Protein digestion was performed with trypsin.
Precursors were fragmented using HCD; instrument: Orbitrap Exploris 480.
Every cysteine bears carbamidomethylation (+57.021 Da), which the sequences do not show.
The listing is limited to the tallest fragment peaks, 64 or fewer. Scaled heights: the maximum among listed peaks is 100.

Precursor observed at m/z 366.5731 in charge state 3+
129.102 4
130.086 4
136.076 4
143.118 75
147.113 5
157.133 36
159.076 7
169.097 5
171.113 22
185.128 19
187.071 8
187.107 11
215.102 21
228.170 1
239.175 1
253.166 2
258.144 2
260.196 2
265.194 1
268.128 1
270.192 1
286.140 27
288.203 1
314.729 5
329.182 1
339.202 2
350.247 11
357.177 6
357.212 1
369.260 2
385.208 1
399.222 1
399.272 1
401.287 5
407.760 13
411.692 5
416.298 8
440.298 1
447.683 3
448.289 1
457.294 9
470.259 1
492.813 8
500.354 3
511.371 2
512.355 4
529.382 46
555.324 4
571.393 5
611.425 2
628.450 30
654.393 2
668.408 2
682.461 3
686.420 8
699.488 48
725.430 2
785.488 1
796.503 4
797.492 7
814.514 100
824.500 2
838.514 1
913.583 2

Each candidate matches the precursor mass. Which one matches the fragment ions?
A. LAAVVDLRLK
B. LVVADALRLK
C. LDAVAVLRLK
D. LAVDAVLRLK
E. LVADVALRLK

Option D, LAVDAVLRLK. A count of matched b and y ions gives 10 for A, 7 for B, 13 for C, 18 for D and 12 for E.

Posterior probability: 99%
Labelled peaks: 147.113 y1; 260.196 y2; 416.298 y3; 529.382 y4; 265.194 y4²⁺; 628.450 y5; 314.729 y5²⁺; 699.488 y6; 350.247 y6²⁺; 814.514 y7; 407.760 y7²⁺; 913.583 y8; 457.294 y8²⁺; 492.813 y9²⁺; 185.128 b2; 399.222 b4; 470.259 b5; 838.514 b8; 129.102 y1-H2O; 130.086 y1-NH3; 399.272 y3-NH3; 511.371 y4-H2O; 512.355 y4-NH3; 611.425 y5-NH3; 682.461 y6-NH3; 796.503 y7-H2O; 797.492 y7-NH3; 448.289 y8-H2O²⁺; 157.133 a2; 143.118 internal-AV-CO; 159.076 internal-DA-CO; 171.113 internal-AV; 187.071 internal-DA; 187.107 internal-VD-CO; 215.102 internal-VD; 270.192 internal-LR; 286.140 internal-AVD; 357.177 internal-AVDA; 369.260 internal-VLR; 385.208 internal-VDAV; 440.298 internal-AVLR